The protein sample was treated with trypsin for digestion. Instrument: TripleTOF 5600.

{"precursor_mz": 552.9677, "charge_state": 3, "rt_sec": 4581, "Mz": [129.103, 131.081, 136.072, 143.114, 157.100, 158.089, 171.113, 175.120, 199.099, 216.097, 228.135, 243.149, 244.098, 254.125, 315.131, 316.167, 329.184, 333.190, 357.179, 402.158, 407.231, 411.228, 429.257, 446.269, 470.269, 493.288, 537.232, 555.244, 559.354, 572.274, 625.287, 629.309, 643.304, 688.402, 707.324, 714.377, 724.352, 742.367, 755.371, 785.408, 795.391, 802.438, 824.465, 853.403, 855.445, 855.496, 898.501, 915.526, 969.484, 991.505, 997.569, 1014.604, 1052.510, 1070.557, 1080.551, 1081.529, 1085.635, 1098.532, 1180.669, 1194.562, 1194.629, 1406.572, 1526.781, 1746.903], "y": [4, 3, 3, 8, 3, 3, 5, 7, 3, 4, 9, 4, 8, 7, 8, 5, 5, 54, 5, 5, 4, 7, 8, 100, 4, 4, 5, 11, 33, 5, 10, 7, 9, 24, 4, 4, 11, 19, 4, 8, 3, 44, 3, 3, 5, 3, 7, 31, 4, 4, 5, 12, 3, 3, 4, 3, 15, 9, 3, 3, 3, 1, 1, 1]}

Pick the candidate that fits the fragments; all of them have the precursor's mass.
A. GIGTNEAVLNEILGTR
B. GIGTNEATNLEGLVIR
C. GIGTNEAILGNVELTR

Option A: GIGTNEAVLNEILGTR. In terms of matched b and y ions, the counts are 18 for A, 8 for B and 8 for C.

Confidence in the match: confident
Assigned peaks:
mz,ion
446.27,y4
333.19,y3
802.44,y7
559.35,y5
915.53,y8
688.40,y6
742.37,b8
1085.64,y10
1014.60,y9
555.24,b6-NH3
724.35,b8-H2O
625.29,b7-H2O
1098.53,b11
228.14,b3
643.30,b7
785.41,y7-NH3
315.13,NEA internal
175.12,y1
898.50,y8-NH3
171.11,b2
329.18,b4
572.27,b6
855.45,b9
316.17,y3-NH3
357.18,LNE internal
997.57,y9-NH3
714.38,a8
969.48,b10
216.10,TN internal
1080.55,b11-H2O
1081.53,b11-NH3